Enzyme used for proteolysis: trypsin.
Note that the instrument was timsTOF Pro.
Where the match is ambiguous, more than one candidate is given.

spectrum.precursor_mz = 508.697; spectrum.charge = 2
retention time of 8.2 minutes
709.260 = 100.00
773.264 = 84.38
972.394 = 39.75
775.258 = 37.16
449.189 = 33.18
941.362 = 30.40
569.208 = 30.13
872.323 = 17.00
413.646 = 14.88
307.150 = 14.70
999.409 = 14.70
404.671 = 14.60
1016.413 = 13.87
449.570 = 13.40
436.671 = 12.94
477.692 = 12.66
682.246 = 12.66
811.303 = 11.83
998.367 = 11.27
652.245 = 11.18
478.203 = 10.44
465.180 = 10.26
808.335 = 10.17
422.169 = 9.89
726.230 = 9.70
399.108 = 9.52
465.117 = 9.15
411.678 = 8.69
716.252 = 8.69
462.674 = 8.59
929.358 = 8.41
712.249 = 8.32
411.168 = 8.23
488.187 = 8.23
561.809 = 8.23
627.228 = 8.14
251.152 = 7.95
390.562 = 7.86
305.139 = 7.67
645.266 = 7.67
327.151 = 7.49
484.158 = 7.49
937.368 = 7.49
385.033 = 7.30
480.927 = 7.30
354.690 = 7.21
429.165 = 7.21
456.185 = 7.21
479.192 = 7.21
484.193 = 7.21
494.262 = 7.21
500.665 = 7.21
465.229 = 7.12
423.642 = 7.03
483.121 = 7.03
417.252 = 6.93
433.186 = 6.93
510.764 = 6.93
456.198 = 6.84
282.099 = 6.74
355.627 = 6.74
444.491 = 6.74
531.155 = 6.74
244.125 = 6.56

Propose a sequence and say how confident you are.
1. SGVGM(ox)M(ox)DC(cam)K | very high, 99%

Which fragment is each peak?
709.26 = y6-CH4SO | 773.26 = y6 | 569.21 = y4 | 872.32 = y7 | 404.67 = y7-CH4SO²⁺ | 436.67 = y7²⁺ | 652.25 = y5-CH4SO | 465.18 = y8²⁺ | 808.34 = y7-CH4SO | 422.17 = y3 | 716.25 = y5 | 929.36 = y8 | 244.13 = b3

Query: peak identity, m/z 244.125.
Assignment for m/z 244.125: b3, i.e. the first 3 residues (SGV), charge 1+.